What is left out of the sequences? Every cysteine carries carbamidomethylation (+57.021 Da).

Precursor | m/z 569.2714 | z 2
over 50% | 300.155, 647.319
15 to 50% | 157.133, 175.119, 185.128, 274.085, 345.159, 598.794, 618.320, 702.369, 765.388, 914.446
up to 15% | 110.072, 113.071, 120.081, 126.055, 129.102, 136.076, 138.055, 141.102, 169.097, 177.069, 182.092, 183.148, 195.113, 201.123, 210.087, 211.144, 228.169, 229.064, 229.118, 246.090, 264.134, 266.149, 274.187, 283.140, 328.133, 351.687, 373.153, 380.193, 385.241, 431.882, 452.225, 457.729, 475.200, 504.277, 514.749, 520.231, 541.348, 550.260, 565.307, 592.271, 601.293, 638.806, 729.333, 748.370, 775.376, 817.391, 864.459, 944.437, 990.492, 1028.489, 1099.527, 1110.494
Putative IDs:
1. [Formyl]-MNVFNTEVR (0.90)
Modified residues: formylation on the N-terminus; Calculated mass: 1136.5284 Da; Error: -0.2 ppm; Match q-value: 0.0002; Organism: Mus musculus; Precursor neutral mass: 1136.528 Da; Residues the ladder does not order: M1-N2, T6-E7
Peaks accounted for: 120.08 imm. F, 175.12 y1, 246.09 a2, 274.09 b2, 274.19 y2, 345.16 a3, 373.15 b3, 504.28 y4, 601.29 y5-NH3, 618.32 y5, 765.39 y6, 864.46 y7

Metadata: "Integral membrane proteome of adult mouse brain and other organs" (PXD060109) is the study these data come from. The sample was obtained from Mus musculus. Recorded for this sample: genotype: wild type; material: skeletal muscle; extract: integral membrane fraction (carbonate-extracted); time: adult. The enzyme used for digestion was trypsin.